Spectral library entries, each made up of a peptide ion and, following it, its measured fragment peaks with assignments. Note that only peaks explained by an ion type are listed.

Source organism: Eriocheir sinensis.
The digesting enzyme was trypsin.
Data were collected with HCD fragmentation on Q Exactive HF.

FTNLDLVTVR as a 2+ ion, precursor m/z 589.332
112.087	3	Imm-R-NH3
120.081	100	Imm-F
158.092	5	y1-NH3
173.129	3	internal VT-CO
175.119	37	y1
183.113	3	internal VT-H2O
198.087	2	internal TN-H2O
200.139	10	internal NL-CO
201.123	7	internal VT
216.098	9	internal TN
221.128	27	a2
228.134	6	internal NL
229.118	4	internal LD
231.113	11	b2-H2O
249.123	8	b2
257.161	3	y2-NH3
274.188	3	y2
328.186	3	internal DLV
343.161	5	internal NLD
345.155	7	b3-H2O
358.209	5	y3-NH3
363.166	5	b3
375.235	14	y3
456.247	3	internal NLDL
474.303	13	y4
587.387	33	y5
702.414	37	y6
815.498	16	y7
912.515	5	y8-NH3
929.541	27	y8
1013.564	3	y9-NH3
1030.587	7	y9
Conf.: 0.99

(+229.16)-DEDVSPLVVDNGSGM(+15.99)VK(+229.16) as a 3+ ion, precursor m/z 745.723
183.149	19	internal PL-CO
211.144	20	internal PL
230.170	72	whole tag
287.098	6	internal DNG
310.212	11	internal PLV
376.275	100	y1
475.344	51	y2
558.381	9	y3-CH4SO
589.266	45	b3
615.402	31	y4-CH4SO
622.381	9	y3
679.401	28	y4
688.334	36	b4
702.434	14	y5-CH4SO
757.355	73	b5-H2O
759.456	19	y6-CH4SO
766.432	13	y5
775.366	99	b5
823.454	16	y6
872.419	6	b6
873.501	12	y7-CH4SO
937.496	12	y7
957.509	14	a7
985.502	91	b7
988.525	20	y8-CH4SO
1035.499	8	y8-NH3
1052.524	15	y8
1056.576	6	a8
1084.571	39	b8
1087.595	12	y9-CH4SO
1151.592	9	y9
1183.638	11	b9
1298.666	7	b10
Conf.: 0.99

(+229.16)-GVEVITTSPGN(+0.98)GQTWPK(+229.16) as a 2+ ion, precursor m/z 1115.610
159.092	5	Imm-W
230.170	26	whole tag
287.191	6	b1
358.265	6	a2
376.275	12	y1
386.260	11	b2
455.188	3	internal PGN(+0.98)GQ
473.328	100	y2
487.306	4	a3
515.302	37	b3
556.236	2	internal PGN(+0.98)GQT
586.376	7	a4
614.370	37	b4
659.407	13	y3
699.462	4	a5
727.454	32	b5
760.455	8	y4
810.490	4	b6-H2O
828.502	16	b6
911.541	9	b7-H2O
929.549	12	b7
945.534	29	y6
988.586	2	a8
998.571	11	b8-H2O
1016.582	16	b8
1060.561	5	y7
1106.605	6	precursor-H2O^2+
1117.584	2	y8
1170.647	2	b10
1214.637	18	y9
1285.682	17	b11
1301.669	7	y10
1402.716	4	y11
1470.764	3	b13
1503.757	8	y12
1571.816	3	b14
1616.849	4	y13
1757.898	4	b15
Conf.: 0.99

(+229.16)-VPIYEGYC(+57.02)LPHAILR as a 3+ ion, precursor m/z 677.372
102.055	15	Imm-E
110.071	11	Imm-H
133.043	28	Imm-C(cam)
136.076	100	Imm-Y
175.119	20	y1
183.149	10	internal PI-CO
207.124	6	internal PH-CO
211.144	7	internal PI
230.170	37	whole tag
235.119	17	internal PH
288.203	6	y2
293.113	8	internal YE
301.243	17	a1
305.195	16	y5^2+
306.158	5	internal PHA
329.238	43	b1
350.134	7	internal YEG
353.721	21	y6^2+
401.287	7	y3
419.239	6	internal LPHA
426.290	4	b2
472.324	21	y4
511.380	7	a3
532.323	4	internal PHAIL
539.375	42	b3
609.382	13	y5
674.444	4	a4
689.407	6	y6-NH3
702.438	22	b4
706.435	96	y6
819.520	16	y7
831.480	18	b5
888.502	37	b6
979.550	17	y8
1023.571	6	a7
1051.566	15	b7
1142.617	4	y9
1199.629	9	y10
1211.599	9	b8
1324.681	5	b9
1328.683	5	y11
Conf.: 0.99